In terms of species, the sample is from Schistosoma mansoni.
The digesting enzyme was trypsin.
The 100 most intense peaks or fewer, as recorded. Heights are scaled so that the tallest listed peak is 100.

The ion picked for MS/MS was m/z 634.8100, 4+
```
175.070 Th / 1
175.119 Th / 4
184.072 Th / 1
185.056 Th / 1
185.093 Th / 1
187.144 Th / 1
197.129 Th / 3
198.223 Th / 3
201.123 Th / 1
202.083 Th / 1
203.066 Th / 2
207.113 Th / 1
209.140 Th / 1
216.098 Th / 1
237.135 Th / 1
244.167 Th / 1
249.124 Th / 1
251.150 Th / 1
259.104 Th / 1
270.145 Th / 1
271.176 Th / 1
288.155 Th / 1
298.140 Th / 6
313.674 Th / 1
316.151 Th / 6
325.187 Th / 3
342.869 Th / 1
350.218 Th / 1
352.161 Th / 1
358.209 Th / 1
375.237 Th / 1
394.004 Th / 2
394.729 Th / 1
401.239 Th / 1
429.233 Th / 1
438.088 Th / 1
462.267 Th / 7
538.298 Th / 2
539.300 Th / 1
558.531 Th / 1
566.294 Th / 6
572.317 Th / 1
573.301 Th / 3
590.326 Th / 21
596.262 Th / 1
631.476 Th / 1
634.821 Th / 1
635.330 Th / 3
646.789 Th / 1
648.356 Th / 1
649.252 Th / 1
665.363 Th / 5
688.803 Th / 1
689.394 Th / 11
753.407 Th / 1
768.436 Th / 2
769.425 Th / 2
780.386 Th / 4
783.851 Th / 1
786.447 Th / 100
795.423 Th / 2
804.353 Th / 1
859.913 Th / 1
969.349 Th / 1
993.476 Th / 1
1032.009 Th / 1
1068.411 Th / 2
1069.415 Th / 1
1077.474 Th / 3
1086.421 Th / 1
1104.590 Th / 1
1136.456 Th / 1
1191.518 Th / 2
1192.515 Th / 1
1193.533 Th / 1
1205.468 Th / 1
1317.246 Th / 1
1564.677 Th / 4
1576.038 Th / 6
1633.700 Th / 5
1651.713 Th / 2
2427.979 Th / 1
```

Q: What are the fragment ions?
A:
ion	m/z
y7	786.447
y5	590.326
y6	689.394
y4	462.267
b3-H2O	298.140
b5	566.294
b3	316.151
b6	665.363
b15-H2O	1633.700
y1	175.119
b7	780.386
b14	1564.677
y5-NH3	573.301
int. VP	197.129
int. PVQ	325.187
b9	1077.474
y7-NH3	769.425
a5	538.298
b15	1651.713
b10	1191.518
y7-H2O	768.436
b2	203.066
int. NT	216.098
int. SL	201.123
int. HVD	352.161
y3	375.237
int. NS	202.083
int. HV-CO	209.140
b4	429.233
b11²⁺	646.789
b10²⁺	596.262
y2-NH3	271.176
a2	175.070
int. HV	237.135
int. LH	251.150
int. GNS	259.104
b12-NH3²⁺	688.803
y3-NH3	358.209
int. NS-H2O	184.072
a4	401.239
a3	288.155
int. LHV	350.218
b2-H2O	185.056
b10 iso1	1192.515
a5 iso1	539.300

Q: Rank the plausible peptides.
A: DSLLHVDC(+57.02)HNTTGNSVPVQSSIR
Reliability: 0.99